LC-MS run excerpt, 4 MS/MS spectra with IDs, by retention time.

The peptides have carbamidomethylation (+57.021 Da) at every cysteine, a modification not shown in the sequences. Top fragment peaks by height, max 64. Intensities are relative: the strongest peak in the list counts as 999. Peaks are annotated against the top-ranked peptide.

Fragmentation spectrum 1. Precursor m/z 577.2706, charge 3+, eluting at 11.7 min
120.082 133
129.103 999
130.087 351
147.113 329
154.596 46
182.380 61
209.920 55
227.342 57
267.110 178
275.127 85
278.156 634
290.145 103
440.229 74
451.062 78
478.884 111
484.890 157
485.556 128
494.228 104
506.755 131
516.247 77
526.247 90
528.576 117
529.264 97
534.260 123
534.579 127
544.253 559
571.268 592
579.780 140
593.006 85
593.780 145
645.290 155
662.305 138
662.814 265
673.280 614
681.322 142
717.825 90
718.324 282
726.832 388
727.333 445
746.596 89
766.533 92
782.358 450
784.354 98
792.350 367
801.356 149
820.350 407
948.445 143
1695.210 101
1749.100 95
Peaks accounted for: y1-H2O+ = 129.103, y2+ = 278.156, b5+ = 673.280, prec-H2O+++ = 571.268, y4+ = 544.253, y6+ = 782.358, b11++ 13C = 727.333, b6+ = 820.350, b11++ = 726.832, b12++ = 792.350, y1-NH3+ = 130.087, y1+ = 147.113, b11-NH3++ = 718.324, HE internal = 267.110, a5+ = 645.290, b9++ = 593.780, b7+ = 948.445, y5+ = 681.322, b10++ = 662.305, Imm-F = 120.082, y12+++ = 534.260, y8++ = 529.264, b11-H2O++ = 717.825, y4-H2O+ = 526.247, HH internal = 275.127, b8-H2O++ = 516.247
Best match: EREEEFKTHHEMK (0.99)
Error: +0.6 ppm | Residues the ladder does not order: R2-E5

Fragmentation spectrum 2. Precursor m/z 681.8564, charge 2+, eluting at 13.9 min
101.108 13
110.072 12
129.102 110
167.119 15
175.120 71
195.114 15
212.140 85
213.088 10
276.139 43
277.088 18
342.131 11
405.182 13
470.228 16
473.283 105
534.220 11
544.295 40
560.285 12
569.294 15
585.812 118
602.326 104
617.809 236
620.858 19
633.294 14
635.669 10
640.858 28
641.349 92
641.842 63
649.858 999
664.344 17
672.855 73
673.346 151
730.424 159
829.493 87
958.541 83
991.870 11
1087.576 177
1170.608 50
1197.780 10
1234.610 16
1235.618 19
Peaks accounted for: prec-CH4SO++ = 649.858, y10++ = 617.809, y9+ = 1087.576, y6+ = 730.424, prec-NH3++ = 673.346, y10-CH4SO++ = 585.812, y4+ = 473.283, y5+ = 602.326, y7+ = 829.493, b2-CH4SO+ = 212.140, y8+ = 958.541, prec-H2O++ = 672.855, y1+ = 175.120, b2+ = 276.139, y9++ = 544.295, y10+ 13C = 1235.618, M[+15.9949]E internal = 277.088, b4-CH4SO+ = 470.228, y10+ = 1234.610, b5-CH4SO+ = 569.294, b5+ = 633.294, a1+ = 101.108, b3+ = 405.182, b4+ = 534.220
Best match: KM[+15.9949]EEVKEANIR (0.99)
Error: +0.7 ppm | Residues the ladder does not order: A8-I10

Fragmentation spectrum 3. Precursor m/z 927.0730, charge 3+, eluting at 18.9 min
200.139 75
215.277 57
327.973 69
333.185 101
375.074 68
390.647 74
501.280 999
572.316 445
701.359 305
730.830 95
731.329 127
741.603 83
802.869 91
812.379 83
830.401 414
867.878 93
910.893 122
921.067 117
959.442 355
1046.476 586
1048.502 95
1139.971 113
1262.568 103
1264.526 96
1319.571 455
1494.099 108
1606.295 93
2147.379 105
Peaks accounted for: y5+ = 501.280, y10+ = 1046.476, y13+ = 1319.571, y6+ = 572.316, y8+ = 830.401, y9+ = 959.442, y7+ = 701.359, b13++ 13C = 731.329, b17++ = 910.893, prec-H2O+++ = 921.067, b21++ = 1139.971, y12+ = 1262.568, y3+ = 333.185, b13++ = 730.830, y8-H2O+ = 812.379, b2+ = 200.139
Best match: AKKPEEESESSEEGSESEEEAPAGTR (0.90)
Error: +0.7 ppm | Residues the ladder does not order: A1-K2, K3-E13, S15-E16, P22-A23, G24-R26

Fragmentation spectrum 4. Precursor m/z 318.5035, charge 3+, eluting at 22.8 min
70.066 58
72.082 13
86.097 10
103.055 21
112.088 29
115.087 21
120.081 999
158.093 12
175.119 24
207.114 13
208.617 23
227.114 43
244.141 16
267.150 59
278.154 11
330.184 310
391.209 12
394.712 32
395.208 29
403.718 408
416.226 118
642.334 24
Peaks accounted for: Imm-F = 120.081, y7++ = 403.718, y6++ = 330.184, y4+ = 416.226, a2+ = 267.150, Imm-P = 70.066, y7-H2O++ = 394.712, y7-NH3++ = 395.208, Imm-R-NH3 = 112.088, y6-NH3+ = 642.334, y1+ = 175.119, y4++ = 208.617, SR internal = 244.141, y1-NH3+ = 158.093, FSR internal = 391.209, y5-NH3++ = 278.154
Best match: FFSRPSGR (0.98)
Error: +0.8 ppm | Residues the ladder does not order: S3-R4, P5-G7

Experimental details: Sample source (organism): Homo sapiens. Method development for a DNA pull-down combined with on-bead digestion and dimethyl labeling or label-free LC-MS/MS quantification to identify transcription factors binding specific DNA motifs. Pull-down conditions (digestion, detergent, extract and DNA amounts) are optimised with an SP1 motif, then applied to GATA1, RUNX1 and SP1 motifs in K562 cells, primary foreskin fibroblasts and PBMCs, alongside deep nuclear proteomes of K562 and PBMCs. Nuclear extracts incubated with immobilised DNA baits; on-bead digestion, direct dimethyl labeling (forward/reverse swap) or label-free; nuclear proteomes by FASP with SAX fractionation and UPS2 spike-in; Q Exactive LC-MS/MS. Experimental condition: treatment: SP1 motif DNA; method: label-free; reduction/alkylation: TCEP and MMTS. The protease here was trypsin. For these spectra the fragmentation method was HCD.